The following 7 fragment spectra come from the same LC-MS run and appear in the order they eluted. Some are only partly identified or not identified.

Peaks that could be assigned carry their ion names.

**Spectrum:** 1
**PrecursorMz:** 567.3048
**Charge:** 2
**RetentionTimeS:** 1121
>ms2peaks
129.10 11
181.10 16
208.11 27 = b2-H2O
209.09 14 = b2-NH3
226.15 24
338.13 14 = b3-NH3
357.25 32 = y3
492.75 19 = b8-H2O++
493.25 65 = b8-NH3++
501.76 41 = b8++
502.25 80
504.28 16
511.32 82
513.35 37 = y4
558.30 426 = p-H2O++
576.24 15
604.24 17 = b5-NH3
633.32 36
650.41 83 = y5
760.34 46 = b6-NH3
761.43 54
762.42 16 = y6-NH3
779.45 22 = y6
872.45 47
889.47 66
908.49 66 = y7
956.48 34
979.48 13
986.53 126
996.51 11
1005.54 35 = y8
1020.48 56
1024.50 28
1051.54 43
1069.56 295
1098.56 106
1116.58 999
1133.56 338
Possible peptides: {"QPEEHRPKI": "99%"}
Chemical formula: C49H80N16O15; Mass error: -3.4 ppm; From protein: RNA-binding protein 25 (RBM25, P49756); Position in protein: 658-666; Measured neutral mass: 1132.595 Da

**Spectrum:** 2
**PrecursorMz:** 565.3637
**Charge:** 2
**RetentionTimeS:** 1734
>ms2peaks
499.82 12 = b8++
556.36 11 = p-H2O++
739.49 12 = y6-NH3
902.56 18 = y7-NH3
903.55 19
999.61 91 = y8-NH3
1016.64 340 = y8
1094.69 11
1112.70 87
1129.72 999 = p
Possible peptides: {"LPYAKLRRL": "90%"}
Chemical formula: C53H92N16O11; Mass error: -0.3 ppm; From protein: Piezo-type mechanosensitive ion channel component 2 (PIEZO2, Q9H5I5); Position in protein: 973-981; Measured neutral mass: 1128.713 Da

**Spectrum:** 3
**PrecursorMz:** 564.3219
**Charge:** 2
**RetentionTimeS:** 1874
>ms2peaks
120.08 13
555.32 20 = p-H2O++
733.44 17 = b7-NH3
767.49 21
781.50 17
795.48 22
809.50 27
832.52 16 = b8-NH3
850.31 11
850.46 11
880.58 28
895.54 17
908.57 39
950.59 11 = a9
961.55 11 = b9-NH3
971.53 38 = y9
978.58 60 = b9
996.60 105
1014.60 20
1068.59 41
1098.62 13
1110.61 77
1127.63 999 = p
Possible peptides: {"RPGRALVVEM": "60%"}
Measured neutral mass: 1126.629 Da

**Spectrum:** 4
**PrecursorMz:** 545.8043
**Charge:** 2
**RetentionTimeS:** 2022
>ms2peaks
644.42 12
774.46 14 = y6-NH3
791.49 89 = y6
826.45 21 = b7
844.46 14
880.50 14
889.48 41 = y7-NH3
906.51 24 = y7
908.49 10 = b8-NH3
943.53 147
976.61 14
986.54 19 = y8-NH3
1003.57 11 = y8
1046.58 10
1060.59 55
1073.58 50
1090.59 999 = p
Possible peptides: {"SPDTLRRVF": "90%"}
Chemical formula: C48H79N15O14; Mass error: +0.9 ppm; From protein: Serine/arginine-rich splicing factor 2 (SRSF2, Q01130); Position in protein: 26-34; Measured neutral mass: 1089.594 Da

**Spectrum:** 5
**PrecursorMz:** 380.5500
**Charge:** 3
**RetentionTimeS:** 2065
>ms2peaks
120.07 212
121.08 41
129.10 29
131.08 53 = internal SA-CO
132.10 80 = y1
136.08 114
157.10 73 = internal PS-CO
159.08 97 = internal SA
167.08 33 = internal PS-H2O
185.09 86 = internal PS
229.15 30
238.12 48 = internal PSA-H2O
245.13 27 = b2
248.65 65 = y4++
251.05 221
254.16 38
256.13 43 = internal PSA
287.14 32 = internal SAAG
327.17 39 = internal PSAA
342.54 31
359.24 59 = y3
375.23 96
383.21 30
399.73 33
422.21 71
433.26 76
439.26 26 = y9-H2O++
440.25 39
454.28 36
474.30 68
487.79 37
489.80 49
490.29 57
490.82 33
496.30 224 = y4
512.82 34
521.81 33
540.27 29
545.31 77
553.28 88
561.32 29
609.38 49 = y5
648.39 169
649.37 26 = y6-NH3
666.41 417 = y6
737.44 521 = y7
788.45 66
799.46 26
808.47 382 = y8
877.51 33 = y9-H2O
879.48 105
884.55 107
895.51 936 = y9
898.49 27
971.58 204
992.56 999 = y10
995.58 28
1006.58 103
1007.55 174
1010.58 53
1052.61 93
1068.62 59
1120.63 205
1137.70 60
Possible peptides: {"FPSAAGLHRAL": "99%"}
Chemical formula: C52H82N16O13; Mass error: +3.0 ppm; From protein: E3 ISG15--protein ligase HERC5 (HERC5, Q9UII4); Position in protein: 36-46; Measured neutral mass: 1138.628 Da

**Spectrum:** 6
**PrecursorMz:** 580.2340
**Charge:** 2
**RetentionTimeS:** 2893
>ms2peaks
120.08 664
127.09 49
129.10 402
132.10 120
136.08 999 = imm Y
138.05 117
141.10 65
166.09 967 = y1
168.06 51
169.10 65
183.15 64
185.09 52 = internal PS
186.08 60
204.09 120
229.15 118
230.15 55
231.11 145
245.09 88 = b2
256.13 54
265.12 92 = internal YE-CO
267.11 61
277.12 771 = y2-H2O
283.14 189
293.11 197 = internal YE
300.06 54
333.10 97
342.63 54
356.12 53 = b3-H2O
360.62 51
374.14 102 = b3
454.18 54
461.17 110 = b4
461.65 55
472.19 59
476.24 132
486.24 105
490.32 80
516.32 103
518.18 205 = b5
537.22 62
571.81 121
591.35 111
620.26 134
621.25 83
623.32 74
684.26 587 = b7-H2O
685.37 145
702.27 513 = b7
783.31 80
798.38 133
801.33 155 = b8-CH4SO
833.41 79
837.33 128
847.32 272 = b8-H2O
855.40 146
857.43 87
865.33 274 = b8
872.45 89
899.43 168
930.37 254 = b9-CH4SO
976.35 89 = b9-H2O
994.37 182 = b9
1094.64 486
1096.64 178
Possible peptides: {"M(+15.99)PESGPSYEF": "99%"}
Chemical formula: C51H70N10O19S; Mass error: -0.4 ppm; From protein: ERO1-like protein alpha (ERO1A, Q96HE7); Position in protein: 424-433; Measured neutral mass: 1158.453 Da

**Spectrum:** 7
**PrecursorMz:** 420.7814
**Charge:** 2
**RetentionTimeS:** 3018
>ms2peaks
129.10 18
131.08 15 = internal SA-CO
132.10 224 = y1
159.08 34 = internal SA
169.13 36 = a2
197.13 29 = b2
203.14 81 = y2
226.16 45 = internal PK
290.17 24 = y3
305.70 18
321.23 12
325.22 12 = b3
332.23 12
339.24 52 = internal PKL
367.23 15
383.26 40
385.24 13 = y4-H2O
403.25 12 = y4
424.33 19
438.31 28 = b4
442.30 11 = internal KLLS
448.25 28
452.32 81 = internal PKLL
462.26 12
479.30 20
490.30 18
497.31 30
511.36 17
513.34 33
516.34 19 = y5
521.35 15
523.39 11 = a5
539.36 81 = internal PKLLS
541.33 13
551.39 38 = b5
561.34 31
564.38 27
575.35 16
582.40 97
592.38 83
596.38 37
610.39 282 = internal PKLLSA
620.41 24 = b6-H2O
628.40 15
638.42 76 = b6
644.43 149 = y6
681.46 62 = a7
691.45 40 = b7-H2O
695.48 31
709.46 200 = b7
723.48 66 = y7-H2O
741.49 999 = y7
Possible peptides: {"VPKLLSAL": "99%"}
Chemical formula: C40H73N9O10; Mass error: +0.2 ppm; From protein: Translation initiation factor eIF2B subunit gamma (EIF2B3, Q9NR50); Position in protein: 326-333; Measured neutral mass: 839.548 Da

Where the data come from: Sampled organism(s): Homo sapiens. Sample details: strain: C1R.B*07:02; material: B-lymphoblastoid cells; genotype: transfected with HLA-B*07:02; treatment: uninfected; extract: HLA class I peptides immunopurified with W6/32 antibody; fraction: pool 7. No protease step here; the peptides were measured undigested. Recorded on Q Exactive.